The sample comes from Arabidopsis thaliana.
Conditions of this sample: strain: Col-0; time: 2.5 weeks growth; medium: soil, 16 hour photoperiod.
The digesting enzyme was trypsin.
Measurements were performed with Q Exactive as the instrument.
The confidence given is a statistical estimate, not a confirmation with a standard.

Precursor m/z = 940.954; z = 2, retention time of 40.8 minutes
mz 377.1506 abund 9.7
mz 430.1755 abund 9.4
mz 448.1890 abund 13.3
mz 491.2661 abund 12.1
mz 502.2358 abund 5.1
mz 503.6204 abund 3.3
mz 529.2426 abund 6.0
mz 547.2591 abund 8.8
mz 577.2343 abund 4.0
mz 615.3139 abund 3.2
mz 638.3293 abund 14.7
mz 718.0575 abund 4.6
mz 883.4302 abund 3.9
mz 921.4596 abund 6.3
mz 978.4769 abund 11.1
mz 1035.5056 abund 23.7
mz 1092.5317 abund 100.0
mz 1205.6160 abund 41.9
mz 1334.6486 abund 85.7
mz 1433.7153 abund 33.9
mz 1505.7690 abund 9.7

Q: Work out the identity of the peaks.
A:
- y4, 491.2661
- y5 +F, 638.3293
- y7 +PW, 921.4596
- y8 +G, 978.4769
- y9 +G, 1035.5056
- y10 +G, 1092.5317
- y11 +I, 1205.6160
- y12 +E, 1334.6486
- y13 +V, 1433.7153
- b4, 377.1506
- b5 +A, 448.1890
- b6 +V, 547.2591
- b5-H2O, 430.1755
- b6-H2O, 529.2426

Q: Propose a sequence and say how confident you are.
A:
1. SSMAAVEIGGGPWFGTWK [99%]

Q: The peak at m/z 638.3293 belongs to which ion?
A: The peak at m/z 638.3293 is y5: the last 5 residues (FGTWK), charge 1+.